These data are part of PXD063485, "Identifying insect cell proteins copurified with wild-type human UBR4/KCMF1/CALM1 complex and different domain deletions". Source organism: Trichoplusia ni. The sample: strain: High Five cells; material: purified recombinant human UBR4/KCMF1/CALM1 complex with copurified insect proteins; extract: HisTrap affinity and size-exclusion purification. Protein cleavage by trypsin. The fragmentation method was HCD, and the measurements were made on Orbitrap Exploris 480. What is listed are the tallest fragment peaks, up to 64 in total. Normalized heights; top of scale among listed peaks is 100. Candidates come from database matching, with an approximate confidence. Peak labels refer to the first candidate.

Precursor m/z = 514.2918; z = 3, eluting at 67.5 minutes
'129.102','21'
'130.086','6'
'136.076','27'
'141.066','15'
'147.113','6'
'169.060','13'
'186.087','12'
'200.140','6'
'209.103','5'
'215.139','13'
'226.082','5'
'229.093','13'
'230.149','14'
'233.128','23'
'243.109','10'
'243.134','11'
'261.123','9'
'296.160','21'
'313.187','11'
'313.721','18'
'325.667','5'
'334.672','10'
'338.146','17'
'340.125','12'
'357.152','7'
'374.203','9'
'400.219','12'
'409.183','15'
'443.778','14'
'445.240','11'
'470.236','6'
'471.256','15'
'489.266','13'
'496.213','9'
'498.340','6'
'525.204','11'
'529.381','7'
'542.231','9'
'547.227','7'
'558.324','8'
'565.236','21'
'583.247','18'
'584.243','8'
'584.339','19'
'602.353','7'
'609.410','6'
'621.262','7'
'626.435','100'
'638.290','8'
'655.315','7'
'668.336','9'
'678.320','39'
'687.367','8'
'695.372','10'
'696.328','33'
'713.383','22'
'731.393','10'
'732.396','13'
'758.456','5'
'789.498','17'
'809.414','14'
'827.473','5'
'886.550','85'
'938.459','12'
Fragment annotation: 147.113 -> y1 +K, 529.381 -> y4 +LRI, 626.435 -> y5 +P, 313.721 -> y5^2, 789.498 -> y6 +Y, 886.550 -> y7 +P, 443.778 -> y7^2, 186.087 -> b2 +AN, 542.231 -> b5 +QNN, 655.315 -> b6 +L, 129.102 -> y1-18, 130.086 -> y1-17, 200.140 -> y3-17^2, 609.410 -> y5-17, 169.060 -> b2-17, 525.204 -> b5-17, 638.290 -> b6-17, 357.152 -> internal-NQN, 470.236 -> internal-QNNL, 136.076 -> Imm-Y
Rank 1: ANQNNLPYPLRIK
Est. probability: 99%
Mods: none
Error: +0.9 ppm
Matched intensity: 41%
Backbone bonds with an ion: 7 of 12
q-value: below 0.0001
Source protein: Zinc finger protein Xfin-like (LOC113504581, A0A7E5WRG6)
Position in protein: 298-310
Organism: Trichoplusia ni
Measured neutral mass: 1539.854 Da
Residues whose order the peaks leave open: A1-N2, Q3-N5, L10-I12